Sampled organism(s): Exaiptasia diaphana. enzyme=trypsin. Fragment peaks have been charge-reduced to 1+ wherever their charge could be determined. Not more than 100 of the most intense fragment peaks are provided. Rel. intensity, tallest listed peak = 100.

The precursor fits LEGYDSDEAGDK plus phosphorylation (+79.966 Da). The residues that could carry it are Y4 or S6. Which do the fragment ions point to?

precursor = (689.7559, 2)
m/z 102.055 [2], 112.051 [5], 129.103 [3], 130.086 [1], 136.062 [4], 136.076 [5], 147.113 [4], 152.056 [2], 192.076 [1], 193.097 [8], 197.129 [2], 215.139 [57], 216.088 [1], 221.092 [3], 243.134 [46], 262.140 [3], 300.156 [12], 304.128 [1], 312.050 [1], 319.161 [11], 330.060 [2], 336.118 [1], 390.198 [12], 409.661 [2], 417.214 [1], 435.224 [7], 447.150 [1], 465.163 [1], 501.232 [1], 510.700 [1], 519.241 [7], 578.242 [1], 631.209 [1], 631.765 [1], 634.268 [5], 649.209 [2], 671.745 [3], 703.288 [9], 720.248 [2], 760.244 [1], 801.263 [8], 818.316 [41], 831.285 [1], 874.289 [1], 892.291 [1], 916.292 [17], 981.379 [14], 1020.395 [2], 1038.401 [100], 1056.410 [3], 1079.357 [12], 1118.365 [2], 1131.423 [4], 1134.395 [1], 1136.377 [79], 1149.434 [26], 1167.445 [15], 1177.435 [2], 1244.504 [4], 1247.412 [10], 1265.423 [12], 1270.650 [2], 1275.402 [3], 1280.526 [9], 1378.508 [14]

A fit to b5 at 578.242, y7 at 801.263 and y8 at 916.292 is obtained with S6 and not with Y4. The location is S6: LEGYDS[+79.9663]DEAGDK.

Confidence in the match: 99%
Assignments: immonium E (102.055) | y1-H2O (129.103) | y1-NH3 (130.086) | immonium Y (136.076) | y1 (147.113) | GY-CO internal (193.097) | a2 (215.139) | GY internal (221.092) | b2 (243.134) | y2 (262.140) | b3 (300.156) | y3 (319.161) | GYD internal (336.118) | y4 (390.198) | y8-H3PO4²⁺ (409.661) | EGYD internal (465.163) | y5-H2O (501.232) | y5 (519.241) | b5 (578.242) | y6 (634.268) | y7-H3PO4 (703.288) | y7 (801.263) | y8-H3PO4 (818.316) | y8 (916.292) | y9-H3PO4 (981.379) | y10-H3PO4 (1038.401) | y9 (1079.357) | y10-H2O (1118.365) | y10 (1136.377) | y11-H3PO4 (1167.445) | y11-H2O (1247.412) | y11 (1265.423) | precursor (1378.508)